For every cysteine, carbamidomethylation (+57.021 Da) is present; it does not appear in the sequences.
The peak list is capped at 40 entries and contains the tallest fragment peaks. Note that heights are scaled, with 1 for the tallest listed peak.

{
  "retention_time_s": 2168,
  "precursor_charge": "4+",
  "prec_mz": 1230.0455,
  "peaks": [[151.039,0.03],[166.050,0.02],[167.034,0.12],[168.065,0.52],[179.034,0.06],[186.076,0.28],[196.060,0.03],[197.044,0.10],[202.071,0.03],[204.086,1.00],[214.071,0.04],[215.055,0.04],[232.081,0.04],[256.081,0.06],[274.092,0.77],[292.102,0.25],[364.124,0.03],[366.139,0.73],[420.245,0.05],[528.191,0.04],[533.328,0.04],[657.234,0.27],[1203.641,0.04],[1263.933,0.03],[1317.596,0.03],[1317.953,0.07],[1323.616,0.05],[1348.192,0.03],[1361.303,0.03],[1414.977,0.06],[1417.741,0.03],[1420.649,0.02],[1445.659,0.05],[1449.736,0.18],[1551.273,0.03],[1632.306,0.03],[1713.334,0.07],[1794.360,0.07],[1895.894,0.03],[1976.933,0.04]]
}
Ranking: not identified
Measured neutral mass: 4916.153 Da

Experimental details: Digestion: trypsin. For these spectra the fragmentation method was HCD.